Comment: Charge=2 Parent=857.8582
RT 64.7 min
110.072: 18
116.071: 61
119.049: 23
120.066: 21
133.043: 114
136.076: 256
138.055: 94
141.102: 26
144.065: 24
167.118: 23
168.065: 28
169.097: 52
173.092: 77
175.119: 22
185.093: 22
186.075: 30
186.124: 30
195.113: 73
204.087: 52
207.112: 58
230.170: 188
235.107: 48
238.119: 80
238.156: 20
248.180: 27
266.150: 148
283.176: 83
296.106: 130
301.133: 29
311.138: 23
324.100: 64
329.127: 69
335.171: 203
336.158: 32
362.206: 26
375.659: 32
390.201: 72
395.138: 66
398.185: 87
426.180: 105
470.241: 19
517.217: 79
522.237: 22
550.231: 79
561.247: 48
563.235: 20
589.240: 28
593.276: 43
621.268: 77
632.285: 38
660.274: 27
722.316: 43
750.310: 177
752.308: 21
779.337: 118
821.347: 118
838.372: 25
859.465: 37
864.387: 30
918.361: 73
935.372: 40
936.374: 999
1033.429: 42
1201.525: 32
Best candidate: (tmt)-C(cam)C(cam)AEADPPAC(cam)YAT
Conf.: almost certain
PTMs: a TMT 6/10/11-plex tag on the N-terminus, carbamidomethylation on C1, carbamidomethylation on C2 and carbamidomethylation on C10; Chemical formula: C67[13C]4H108N17[15N]O25S3; Calculated mass: 1713.7000 Da; Error: +1.1 ppm; Matched intensity: 72%; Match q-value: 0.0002; From protein: Albumin (ALB, A0A3Q2I2E9); Species: Equus caballus; Measured neutral mass: 1713.702 Da
Ion assignments:
- b6, 936.37
- immonium Y, 136.08
- intact tag, 230.17
- b4, 750.31
- PPA internal, 266.15
- C(cam)Y-CO internal, 296.11
- b5, 821.35
- y7, 779.34
- immonium C(cam), 133.04
- PPAC(cam) internal, 426.18
- b2, 550.23
- b3, 621.27
- y2-H2O, 173.09
- b6-H2O, 918.36
- PP internal, 195.11
- b1, 390.20
- PAC(cam) internal, 329.13
- AC(cam)Y internal, 395.14
- C(cam)Y internal, 324.10
- YA-CO internal, 207.11
- PA internal, 169.10
- YA internal, 235.11
- a3, 593.28
- a4, 722.32
- b7, 1033.43
- b9, 1201.53
- y3-H2O, 336.16
- PPAC(cam)Y internal, 589.24
- a1, 362.21
- PA-CO internal, 141.10
- PP-CO internal, 167.12
- a2, 522.24
- y1, 120.07

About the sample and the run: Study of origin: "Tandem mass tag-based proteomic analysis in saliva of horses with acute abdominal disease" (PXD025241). The sample derives from Equus caballus. The sample: material: saliva; mixed conditions: acute abdominal disease and healthy horses with pooled internal standard. Digestion of the proteins employed trypsin. The instrument was Q Exactive Plus.